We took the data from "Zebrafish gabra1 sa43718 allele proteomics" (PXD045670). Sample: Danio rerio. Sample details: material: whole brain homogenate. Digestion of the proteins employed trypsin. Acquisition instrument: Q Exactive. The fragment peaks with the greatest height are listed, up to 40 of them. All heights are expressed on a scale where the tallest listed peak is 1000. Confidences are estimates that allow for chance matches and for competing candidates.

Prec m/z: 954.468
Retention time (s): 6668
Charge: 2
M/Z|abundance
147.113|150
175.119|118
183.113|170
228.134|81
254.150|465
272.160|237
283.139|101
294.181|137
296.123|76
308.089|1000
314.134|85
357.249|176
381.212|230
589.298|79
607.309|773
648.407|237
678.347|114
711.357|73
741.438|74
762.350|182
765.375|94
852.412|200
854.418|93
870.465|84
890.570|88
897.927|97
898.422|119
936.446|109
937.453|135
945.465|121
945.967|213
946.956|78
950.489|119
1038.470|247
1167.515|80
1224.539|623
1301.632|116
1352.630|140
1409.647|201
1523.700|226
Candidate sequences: {"ISAINGKGEGESSAPESFK": 0.99}
Intensity explained: 70%
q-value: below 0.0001
Protein match: Neural cell adhesion molecule 1a isoform X1 (ncam1a, A0AB32TEP5)
Protein positions: 577-595
Organism: Danio rerio
Measured neutral mass: 1906.921 Da
Order not shown by the fragments: G10-E11, P15-E16
Peak labels:
- y1, 147.113
- b2-18, 183.113
- IN internal, 228.134
- b3-18, 254.150
- b3, 272.160
- y2, 294.181
- PES-18 internal, 296.123
- PES internal, 314.134
- y3, 381.212
- y5-18, 589.298
- y5, 607.309
- y6, 678.347
- y15^2+, 762.350
- y7, 765.375
- y8, 852.412
- y17^2+, 854.418
- b9, 870.465
- y18^2+, 897.927
- y18^2+ isotope, 898.422
- prec-18^2+, 945.465
- prec-17^2+, 945.967
- y10, 1038.470
- y11, 1167.515
- y12, 1224.539
- b14, 1301.632
- y13, 1352.630
- y14, 1409.647
- y15, 1523.700